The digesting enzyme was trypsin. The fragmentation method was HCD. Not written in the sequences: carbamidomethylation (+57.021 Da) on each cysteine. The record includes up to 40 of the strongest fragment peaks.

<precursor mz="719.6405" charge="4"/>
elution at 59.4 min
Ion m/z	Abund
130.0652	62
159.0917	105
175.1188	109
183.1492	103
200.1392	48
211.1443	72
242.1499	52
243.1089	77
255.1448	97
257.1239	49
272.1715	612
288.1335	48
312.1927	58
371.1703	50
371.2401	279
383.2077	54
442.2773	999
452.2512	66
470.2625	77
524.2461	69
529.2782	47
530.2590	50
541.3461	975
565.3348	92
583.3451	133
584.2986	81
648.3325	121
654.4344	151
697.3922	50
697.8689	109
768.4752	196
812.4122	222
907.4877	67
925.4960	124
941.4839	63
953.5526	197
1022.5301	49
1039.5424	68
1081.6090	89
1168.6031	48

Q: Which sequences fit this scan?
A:
1) PITGTINDLNQQVWTLQGQNLVAVPR - 99%

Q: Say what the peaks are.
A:
159.0917: imm. W
175.1188: y1+
183.1492: a2+
211.1443: b2+
242.1499: int(LQ)
243.1089: int(NQ)
255.1448: y2-NH3+
257.1239: int(QQ)
272.1715: y2+
288.1335: int(WT)
312.1927: b3+
371.1703: int(NQQ)
371.2401: y3+
442.2773: y4+
452.2512: b5-H2O+
470.2625: b5+
529.2782: int(WTLQ)
541.3461: y5+
565.3348: b6-H2O+
583.3451: b6+
654.4344: y6+
697.3922: b7+
768.4752: y7+
812.4122: b8+
907.4877: b9-H2O+
925.4960: b9+
953.5526: y9+
1039.5424: b10+
1081.6090: y10+

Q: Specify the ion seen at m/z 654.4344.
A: The annotation at m/z 654.4344 is y6+, which stands for the last 6 residues (LVAVPR), charge 1+.

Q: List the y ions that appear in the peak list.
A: y1, y2, y3, y4, y5, y6, y7, y9 and y10.

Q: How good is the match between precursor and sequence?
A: With a calculated m/z of 719.6411, the error comes to -0.8 ppm.

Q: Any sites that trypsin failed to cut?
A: Missed sites: 0.